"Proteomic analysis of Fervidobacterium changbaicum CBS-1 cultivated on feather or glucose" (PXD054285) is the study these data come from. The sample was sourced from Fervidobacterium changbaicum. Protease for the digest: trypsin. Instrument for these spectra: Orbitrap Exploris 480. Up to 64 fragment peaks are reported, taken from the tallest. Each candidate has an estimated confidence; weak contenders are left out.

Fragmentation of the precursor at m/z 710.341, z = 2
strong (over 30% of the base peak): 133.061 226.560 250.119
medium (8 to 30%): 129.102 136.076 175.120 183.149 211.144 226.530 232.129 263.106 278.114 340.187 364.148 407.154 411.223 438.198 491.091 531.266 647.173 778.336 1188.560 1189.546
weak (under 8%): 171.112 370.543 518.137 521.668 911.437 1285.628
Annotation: y1 +N = 133.061 | y2 +V = 232.129 | b2 +NY = 278.114 | b3 +E = 407.154 | b6 +NKE = 778.336 | b7++ +P = 438.198 | b10 +IEA = 1188.560 | a2 = 250.119 | internal-AV = 171.112 | internal-PI-CO = 183.149 | internal-PI = 211.144 | internal-EPI = 340.187 | internal-PIEA = 411.223 | Y immonium = 136.076
Putative peptide: NYENKEPIEAVN (prob. 0.99)
Modified residues: none; Calculated mass: 1418.6678 Da; Share of listed intensity explained: 53%; Bonds covered: 6 of 11; Source protein: ABC transporter permease (CBS1_04830, A0ABX5QRX3); Protein's organism: Fervidobacterium changbaicum; Neutral mass: 1418.667 Da; Cleavage: one end was not made by the enzyme; Order not fixed by the main ion series: N1-Y2, N4-E6, I8-A10